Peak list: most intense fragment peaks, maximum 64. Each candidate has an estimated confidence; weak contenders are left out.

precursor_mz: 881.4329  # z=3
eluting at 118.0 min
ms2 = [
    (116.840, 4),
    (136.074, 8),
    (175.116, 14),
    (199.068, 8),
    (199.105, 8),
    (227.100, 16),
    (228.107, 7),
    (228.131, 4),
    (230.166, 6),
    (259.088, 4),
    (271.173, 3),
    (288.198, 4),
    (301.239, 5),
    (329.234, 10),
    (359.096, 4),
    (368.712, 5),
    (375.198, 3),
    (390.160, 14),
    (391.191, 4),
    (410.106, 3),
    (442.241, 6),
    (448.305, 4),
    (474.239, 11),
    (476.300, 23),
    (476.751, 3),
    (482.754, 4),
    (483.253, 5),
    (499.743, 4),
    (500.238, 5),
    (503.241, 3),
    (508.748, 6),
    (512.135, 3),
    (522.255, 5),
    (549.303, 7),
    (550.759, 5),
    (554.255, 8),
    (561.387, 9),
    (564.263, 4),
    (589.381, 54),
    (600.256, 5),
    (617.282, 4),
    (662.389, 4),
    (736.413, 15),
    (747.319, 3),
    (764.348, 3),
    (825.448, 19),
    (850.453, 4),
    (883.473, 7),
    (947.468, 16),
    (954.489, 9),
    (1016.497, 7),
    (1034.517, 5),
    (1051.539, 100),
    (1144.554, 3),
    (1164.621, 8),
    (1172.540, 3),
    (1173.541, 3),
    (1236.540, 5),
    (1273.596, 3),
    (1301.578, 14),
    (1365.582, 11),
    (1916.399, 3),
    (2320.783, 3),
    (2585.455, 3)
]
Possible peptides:
- [+229.1629]-VFIM[+15.9949]D[-18.0106]NC[+57.0215]EELIPEYLNFIR - 85%
Calculated monoisotopic mass: 2641.3123 Da
Precursor mass error: -13.4 ppm
Intensity explained: 77%
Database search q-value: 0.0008
Protein match: Heat shock protein HSP 90-alpha (Hsp90aa1, P07901)
Observed mass: 2641.277 Da
Order taken from the database: D5-N6, C7-E8, N16-F17
Labelled peaks: 175.12 is y1; 288.20 is y2; 549.30 is y4; 662.39 is y5; 825.45 is y6; 954.49 is y7; 1051.54 is y8; 1164.62 is y9; 329.23 is b1; 476.30 is b2; 589.38 is b3; 736.41 is b4; 947.47 is b6; 1236.54 is b8; 1365.58 is b9; 271.17 is y2-NH3; 1034.52 is y8-NH3; 883.47 is b6-CH4SO; 1172.54 is b8-CH4SO; 1301.58 is b9-CH4SO; 301.24 is a1; 448.31 is a2; 561.39 is a3; 199.11 is PE-CO internal; 227.10 is PE internal; 228.13 is LN internal; 259.09 is EE internal; 359.10 is M[+15.9949]D[-18.0106]N internal; 375.20 is LNF internal; 390.16 is PEY internal; 391.19 is YLN internal; 503.24 is IPEY internal; 617.28 is PEYLN internal; 764.35 is PEYLNF internal; 136.07 is imm(Y); 230.17 is tag ion; 1173.54 is b8-CH4SO M+1

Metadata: Species sampled: Mus musculus. Experimental condition: run type: fraction series; material: striatum; mixed conditions: vehicle + L-dopa and sitagliptin + L-dopa; fraction: fraction 07. Digested with trypsin. Spectra from Orbitrap Exploris 240, fragmentation method HCD.